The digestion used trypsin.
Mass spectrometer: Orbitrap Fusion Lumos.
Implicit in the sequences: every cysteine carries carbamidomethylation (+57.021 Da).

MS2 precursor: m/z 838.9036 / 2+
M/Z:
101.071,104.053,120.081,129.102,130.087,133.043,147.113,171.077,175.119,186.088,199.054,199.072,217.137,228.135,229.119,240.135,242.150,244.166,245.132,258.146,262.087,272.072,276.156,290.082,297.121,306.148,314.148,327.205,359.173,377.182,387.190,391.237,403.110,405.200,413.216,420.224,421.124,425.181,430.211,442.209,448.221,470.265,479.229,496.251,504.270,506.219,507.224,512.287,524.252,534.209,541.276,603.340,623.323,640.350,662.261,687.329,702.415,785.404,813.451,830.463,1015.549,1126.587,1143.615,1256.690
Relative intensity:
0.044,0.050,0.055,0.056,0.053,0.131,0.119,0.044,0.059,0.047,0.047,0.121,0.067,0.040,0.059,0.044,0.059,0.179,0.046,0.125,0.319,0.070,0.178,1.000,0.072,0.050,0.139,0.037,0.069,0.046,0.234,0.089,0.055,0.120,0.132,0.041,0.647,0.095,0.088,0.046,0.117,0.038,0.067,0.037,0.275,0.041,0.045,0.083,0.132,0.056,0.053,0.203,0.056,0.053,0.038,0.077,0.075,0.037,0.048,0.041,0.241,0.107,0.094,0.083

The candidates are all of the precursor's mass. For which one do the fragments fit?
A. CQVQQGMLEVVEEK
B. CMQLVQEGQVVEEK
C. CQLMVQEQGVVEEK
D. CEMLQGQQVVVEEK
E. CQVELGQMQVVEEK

CEMLQGQQVVVEEK, choice D. Count of matched b and y ions: 5 for A, 5 for B, 5 for C, 14 for D and 6 for E.

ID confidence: high
Annotation:
* 290.082 = b2
* 421.124 = b3
* 262.087 = a2
* 504.270 = y4
* 1015.549 = y9
* 387.190 = y3-H2O
* 603.340 = y5
* 276.156 = y2
* 314.148 = internal-QGQ
* 413.216 = internal-GQQV
* 133.043 = a1
* 258.146 = y2-H2O
* 405.200 = y3
* 147.113 = y1
* 1126.587 = y10-NH3
* 1143.615 = y10
* 430.211 = internal-MLQG
* 1256.690 = y11
* 702.415 = y6
* 272.072 = b2-H2O
* 217.137 = internal-ML-CO
* 229.119 = internal-VE
* 242.150 = internal-LQ
* 534.209 = b4
* 129.102 = y1-H2O
* 403.110 = b3-H2O
* 130.087 = y1-NH3
* 104.053 = Imm-M
* 813.451 = y7-NH3
* 186.088 = internal-QG
* 245.132 = internal-ML
* 442.209 = internal-QGQQ
* 101.071 = Imm-Q
* 830.463 = y7
* 228.135 = internal-QV
* 662.261 = b5
* 327.205 = internal-QVV